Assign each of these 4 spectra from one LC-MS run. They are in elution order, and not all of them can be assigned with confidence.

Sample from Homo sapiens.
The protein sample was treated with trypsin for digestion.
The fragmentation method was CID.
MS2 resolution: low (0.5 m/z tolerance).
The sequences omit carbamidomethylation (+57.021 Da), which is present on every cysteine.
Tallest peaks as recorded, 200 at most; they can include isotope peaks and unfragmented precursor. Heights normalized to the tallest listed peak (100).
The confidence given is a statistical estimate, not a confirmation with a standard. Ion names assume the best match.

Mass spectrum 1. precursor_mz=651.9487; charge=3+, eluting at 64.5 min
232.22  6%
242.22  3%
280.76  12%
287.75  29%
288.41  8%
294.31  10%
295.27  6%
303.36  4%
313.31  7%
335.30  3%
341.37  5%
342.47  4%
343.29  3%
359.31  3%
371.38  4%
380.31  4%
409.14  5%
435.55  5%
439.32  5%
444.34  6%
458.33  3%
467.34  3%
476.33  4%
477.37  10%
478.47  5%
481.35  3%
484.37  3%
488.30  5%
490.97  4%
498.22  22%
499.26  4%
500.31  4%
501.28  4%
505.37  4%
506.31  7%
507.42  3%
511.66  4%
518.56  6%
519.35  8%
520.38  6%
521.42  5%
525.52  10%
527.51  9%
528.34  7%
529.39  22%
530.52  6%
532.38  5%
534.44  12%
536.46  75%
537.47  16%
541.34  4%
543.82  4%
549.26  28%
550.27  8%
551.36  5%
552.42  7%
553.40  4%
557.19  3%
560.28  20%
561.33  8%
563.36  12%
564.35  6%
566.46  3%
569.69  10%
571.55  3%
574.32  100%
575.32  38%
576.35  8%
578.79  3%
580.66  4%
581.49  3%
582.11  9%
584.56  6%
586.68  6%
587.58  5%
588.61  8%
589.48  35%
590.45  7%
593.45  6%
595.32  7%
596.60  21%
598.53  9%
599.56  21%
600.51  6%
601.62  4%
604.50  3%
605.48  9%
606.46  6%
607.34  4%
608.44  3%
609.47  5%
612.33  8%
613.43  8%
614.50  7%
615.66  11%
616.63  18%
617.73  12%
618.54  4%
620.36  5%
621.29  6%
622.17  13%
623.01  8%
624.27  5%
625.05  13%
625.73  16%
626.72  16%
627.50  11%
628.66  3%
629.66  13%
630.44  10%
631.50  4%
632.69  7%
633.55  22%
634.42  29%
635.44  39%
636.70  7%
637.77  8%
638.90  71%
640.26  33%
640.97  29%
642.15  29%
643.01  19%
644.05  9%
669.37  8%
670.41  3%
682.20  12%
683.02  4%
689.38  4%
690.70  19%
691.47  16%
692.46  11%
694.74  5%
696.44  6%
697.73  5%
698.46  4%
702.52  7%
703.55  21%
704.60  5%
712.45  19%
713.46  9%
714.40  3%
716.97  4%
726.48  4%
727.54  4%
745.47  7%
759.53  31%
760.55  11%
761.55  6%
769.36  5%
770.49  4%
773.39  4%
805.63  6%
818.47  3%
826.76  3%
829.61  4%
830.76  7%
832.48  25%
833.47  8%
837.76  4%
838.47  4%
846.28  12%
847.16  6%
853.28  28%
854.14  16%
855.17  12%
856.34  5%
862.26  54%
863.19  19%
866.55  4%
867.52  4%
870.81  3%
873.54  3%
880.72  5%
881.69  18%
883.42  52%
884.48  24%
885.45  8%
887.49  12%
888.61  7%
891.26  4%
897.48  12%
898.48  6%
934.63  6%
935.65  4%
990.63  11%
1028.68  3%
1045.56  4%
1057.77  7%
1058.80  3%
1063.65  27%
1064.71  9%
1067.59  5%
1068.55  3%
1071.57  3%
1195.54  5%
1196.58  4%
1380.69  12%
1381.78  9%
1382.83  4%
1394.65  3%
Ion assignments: b2 at 232.22 | y4^2+ at 287.75 | y3 at 477.37 | b10^2+ at 534.44 | y9^2+ at 536.46 | b5 at 549.26 | b5 M+1 at 550.27 | y4 at 574.32 | y4 M+1 at 575.32 | b11-H2O^2+ at 589.48 | b11^2+ at 598.53 | y11^2+ at 622.17 | y12^2+ at 703.55 | b6 at 712.45 | b6 M+1 at 713.46 | y6 at 759.53 | y6 M+1 at 760.55 | b7 at 769.36 | y15^2+ at 862.26 | b8 or b16^2+ at 883.42 | y7 at 887.49 | y7 M+1 at 888.61 | y16^2+ at 897.48 | b10 at 1067.59 | b10 M+1 at 1068.55 | y9 at 1071.57 | b11 at 1195.54 | b11 M+1 at 1196.58 | b13 at 1380.69 | b13 M+1 at 1381.78
Top candidate: CAPGYYGNPSQGQPCQR[+14.0157]
Estimated confidence: high, 85%
Theoretical neutral mass: 1952.8258 Da | Bonds covered: 10 of 16 | Protein match: Basement membrane-specific heparan sulfate proteoglycan core protein (HSPG2, P98160)

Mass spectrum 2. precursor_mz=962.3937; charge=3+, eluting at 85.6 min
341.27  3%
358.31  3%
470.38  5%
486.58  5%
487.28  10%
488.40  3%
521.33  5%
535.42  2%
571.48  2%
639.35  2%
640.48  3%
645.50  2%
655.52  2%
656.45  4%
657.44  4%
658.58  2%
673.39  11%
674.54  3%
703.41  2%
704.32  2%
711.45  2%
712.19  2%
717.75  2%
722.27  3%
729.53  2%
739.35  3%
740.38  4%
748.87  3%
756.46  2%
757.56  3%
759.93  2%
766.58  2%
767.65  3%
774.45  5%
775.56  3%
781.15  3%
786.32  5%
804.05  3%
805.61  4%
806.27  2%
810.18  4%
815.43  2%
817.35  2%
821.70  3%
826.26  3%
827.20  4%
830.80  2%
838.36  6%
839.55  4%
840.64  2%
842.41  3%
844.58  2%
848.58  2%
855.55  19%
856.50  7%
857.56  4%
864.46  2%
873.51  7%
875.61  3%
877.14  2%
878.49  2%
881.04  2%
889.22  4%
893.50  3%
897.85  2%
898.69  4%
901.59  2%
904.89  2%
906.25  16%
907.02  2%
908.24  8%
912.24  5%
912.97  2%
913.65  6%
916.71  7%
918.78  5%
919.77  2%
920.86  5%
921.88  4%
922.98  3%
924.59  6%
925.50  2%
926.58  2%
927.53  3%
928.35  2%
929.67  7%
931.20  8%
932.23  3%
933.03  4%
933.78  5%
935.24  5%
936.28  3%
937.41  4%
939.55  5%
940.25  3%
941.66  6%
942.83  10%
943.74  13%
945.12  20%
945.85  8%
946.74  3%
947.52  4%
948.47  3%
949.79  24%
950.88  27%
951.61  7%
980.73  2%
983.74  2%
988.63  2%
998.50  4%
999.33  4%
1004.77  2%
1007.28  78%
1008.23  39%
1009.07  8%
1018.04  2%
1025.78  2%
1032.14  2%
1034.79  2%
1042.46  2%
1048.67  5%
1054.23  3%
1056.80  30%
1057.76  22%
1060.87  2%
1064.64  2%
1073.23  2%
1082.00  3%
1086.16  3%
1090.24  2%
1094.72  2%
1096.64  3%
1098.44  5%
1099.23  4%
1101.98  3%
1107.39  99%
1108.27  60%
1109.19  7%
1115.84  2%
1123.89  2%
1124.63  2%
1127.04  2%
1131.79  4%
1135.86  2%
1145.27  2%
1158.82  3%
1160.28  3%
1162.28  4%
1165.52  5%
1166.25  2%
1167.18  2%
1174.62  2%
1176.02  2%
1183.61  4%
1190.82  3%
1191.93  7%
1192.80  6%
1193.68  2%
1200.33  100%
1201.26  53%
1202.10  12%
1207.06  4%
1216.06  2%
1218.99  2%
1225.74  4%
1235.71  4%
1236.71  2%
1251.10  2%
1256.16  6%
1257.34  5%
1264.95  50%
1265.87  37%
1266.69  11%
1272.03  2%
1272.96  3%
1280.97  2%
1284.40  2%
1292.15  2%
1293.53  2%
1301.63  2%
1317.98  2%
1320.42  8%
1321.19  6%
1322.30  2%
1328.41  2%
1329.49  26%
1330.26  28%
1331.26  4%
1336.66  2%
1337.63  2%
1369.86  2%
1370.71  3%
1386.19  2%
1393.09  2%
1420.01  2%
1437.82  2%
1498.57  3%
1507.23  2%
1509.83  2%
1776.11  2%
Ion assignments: b3 at 358.31 | b4 at 487.28 | b4 M+1 at 488.40 | y4 at 521.33 | b5 at 673.39 | b5 M+1 at 674.54 | b6 at 774.45 | b7-H2O at 855.55 | b7 at 873.51 | y14^2+ at 906.25 | y15^2+ or y8 at 949.79 | b8 at 988.63 | y16^2+ at 1007.28 | y17^2+ at 1056.80 | y18^2+ at 1107.39 | y19^2+ at 1200.33 | y20^2+ at 1264.95 | y21^2+ at 1329.49
Top candidate: NNEEWTVDSCTE[+14.0157]CHCQNSVTICK
Estimated confidence: low, 50%
Could also be: NNEEWTVD[+14.0157]SCTECHCQNSVTICK, very low, 35%
These differ only in where the modification sits.
Protein match: Thrombospondin-1 (THBS1, P07996)

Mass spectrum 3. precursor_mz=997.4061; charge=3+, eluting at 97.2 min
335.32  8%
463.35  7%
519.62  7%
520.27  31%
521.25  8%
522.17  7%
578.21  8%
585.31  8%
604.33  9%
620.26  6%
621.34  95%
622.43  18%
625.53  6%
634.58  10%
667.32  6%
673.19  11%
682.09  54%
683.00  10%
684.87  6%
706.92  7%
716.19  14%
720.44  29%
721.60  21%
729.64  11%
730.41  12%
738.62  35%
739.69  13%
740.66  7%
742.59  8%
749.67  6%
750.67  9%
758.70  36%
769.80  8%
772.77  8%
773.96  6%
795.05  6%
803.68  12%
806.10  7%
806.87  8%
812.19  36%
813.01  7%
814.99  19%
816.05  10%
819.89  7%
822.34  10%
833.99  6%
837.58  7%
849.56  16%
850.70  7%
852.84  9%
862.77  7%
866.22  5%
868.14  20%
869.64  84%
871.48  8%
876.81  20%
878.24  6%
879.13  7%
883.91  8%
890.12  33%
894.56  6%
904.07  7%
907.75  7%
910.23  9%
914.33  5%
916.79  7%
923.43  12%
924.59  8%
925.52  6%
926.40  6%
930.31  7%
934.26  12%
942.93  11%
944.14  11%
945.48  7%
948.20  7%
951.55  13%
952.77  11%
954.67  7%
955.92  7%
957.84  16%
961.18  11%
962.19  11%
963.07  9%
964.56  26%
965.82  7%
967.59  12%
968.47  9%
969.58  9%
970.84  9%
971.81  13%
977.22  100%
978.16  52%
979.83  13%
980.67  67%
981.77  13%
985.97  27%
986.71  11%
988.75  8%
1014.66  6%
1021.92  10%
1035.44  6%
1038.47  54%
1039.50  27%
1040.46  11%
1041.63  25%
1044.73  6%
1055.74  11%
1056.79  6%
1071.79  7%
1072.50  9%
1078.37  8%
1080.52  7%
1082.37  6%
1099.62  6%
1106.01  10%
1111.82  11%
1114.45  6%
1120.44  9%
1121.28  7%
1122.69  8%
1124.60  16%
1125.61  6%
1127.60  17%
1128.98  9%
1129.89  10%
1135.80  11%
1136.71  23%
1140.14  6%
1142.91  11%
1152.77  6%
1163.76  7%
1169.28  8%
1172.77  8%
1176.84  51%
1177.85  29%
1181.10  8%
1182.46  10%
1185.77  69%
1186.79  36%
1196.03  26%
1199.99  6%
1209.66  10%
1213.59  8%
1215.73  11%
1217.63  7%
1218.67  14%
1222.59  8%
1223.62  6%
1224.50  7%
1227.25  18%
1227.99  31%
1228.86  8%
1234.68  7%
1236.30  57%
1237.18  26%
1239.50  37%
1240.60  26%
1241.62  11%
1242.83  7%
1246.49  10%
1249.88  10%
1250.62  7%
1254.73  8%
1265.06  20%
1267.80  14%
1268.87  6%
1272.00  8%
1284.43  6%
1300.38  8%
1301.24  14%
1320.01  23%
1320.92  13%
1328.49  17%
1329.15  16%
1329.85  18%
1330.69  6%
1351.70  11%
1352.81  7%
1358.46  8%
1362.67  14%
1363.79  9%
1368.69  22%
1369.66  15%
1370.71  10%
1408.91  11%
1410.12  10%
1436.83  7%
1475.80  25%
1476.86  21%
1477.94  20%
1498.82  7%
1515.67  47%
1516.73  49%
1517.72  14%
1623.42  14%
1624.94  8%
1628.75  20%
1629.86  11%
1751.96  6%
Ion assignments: none made
Top candidate: unassigned

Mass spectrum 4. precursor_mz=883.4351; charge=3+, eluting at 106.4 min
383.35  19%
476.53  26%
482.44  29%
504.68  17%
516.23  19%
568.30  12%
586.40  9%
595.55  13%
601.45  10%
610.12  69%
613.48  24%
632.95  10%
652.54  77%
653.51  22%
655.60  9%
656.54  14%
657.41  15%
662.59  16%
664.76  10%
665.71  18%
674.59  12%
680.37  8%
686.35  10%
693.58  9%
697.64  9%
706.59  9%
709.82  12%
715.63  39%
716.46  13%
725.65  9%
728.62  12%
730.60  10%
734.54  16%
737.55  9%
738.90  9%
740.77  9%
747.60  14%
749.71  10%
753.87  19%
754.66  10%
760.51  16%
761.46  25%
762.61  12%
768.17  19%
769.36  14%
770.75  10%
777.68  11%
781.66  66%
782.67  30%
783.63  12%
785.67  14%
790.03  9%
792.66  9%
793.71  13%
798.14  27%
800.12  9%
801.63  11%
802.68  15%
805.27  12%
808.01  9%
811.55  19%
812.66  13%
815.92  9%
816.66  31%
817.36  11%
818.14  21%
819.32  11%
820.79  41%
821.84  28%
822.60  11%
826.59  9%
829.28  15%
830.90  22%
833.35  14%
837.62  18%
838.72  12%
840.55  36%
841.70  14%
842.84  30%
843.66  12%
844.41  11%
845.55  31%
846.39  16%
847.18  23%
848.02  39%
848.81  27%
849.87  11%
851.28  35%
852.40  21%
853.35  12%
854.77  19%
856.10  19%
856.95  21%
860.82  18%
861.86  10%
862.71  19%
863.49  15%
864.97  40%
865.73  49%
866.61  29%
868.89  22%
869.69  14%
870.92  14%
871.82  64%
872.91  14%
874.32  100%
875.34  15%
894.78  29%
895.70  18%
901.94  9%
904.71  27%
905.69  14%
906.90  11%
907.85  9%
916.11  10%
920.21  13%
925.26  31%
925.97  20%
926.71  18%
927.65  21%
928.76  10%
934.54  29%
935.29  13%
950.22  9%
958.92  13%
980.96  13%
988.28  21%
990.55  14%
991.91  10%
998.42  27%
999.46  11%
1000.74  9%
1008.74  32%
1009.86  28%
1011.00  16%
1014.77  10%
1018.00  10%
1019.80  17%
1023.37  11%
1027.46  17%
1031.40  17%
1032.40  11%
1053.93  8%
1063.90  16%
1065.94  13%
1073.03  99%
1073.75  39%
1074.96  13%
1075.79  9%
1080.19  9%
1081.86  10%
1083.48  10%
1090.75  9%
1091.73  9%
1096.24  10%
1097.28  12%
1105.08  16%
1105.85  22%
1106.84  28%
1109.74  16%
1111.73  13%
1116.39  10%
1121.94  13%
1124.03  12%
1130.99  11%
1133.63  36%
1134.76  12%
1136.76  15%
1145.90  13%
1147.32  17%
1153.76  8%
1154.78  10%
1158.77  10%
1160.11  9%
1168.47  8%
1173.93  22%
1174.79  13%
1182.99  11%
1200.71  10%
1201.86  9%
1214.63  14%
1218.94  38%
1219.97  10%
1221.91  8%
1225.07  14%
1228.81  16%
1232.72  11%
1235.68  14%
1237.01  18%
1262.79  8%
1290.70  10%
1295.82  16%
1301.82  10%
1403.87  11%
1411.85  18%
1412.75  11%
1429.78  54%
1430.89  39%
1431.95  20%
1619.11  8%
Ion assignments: y3 at 383.35 | y4 at 482.44 | y5 at 595.55 | b6 at 601.45 | y6 at 652.54 | y6 M+1 at 653.51 | b13^2+ at 715.63 | y7 at 781.66 | y7 M+1 at 782.67 | b15^2+ at 820.79 | y23^3+ at 840.55 | y8 at 894.78 | y8 M+1 at 895.70 | y19^2+ at 1073.03 | y20^2+ at 1130.99 | b21^2+ at 1133.63 | b13 at 1429.78 | b13 M+1 at 1430.89
Top candidate: EATSDPSRTPEEEPLN[+0.9840]LEGLVAHR
Estimated confidence: low, 45%
Could also be: EATSDPSRTPEEEPLNLEGLVAHR selected as M+1, very low, 10%